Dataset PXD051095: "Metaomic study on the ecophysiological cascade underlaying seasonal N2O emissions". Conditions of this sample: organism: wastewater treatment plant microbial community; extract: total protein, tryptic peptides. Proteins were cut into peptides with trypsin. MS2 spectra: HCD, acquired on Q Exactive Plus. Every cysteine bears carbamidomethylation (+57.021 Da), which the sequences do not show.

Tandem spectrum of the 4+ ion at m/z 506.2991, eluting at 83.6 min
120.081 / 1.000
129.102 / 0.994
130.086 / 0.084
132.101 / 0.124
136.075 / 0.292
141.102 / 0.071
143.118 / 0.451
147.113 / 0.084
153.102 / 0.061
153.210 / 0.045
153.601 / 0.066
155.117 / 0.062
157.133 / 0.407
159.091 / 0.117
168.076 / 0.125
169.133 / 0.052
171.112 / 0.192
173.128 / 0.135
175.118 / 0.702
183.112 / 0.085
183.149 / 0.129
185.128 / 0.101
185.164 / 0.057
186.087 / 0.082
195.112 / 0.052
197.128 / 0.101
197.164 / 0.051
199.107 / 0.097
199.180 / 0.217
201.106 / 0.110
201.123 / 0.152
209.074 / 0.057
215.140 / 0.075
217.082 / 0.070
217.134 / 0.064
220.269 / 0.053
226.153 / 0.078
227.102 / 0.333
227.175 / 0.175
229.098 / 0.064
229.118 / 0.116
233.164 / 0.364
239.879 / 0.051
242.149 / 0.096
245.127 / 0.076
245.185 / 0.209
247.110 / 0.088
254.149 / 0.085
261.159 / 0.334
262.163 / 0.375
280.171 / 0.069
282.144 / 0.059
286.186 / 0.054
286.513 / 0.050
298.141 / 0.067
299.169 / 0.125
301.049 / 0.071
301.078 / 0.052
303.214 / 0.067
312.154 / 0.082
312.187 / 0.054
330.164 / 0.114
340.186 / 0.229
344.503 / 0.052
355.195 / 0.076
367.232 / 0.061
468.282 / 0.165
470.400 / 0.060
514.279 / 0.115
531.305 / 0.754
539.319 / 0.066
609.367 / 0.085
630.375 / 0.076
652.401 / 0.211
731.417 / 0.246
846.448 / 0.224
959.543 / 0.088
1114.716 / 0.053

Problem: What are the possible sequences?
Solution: AIKPEILQGIIDTVPMKR
How sure: almost certain
Alternative assignments: -

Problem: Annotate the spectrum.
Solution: 175.12 (y1); 303.21 (y2); 531.31 (y4); 630.38 (y5); 731.42 (y6); 846.45 (y7); 185.13 (b2); 539.32 (b5); 652.40 (b6); 286.19 (y2-NH3); 514.28 (y4-NH3); 197.13 (b4-NH3++); 261.16 (b5-H2O++); 157.13 (a2); 299.17 (internal LQG); 312.15 (internal IDT-H2O); 330.16 (internal IDT); 340.19 (internal PEI); 355.20 (internal KPE); 468.28 (internal IKPE)

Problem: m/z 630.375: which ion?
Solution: Ion y5 is the peak at m/z 630.375: the last 5 residues (VPMKR), charge 1+.

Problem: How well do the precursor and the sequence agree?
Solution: The mass error is -1.7 ppm, as the calculated m/z is 506.3000.

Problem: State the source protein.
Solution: 3-oxoacyl-[acyl-carrier-protein] reductase FabG (fabG_5, A0A080LSW6, Candidatus Accumulibacter), residues 194 to 211.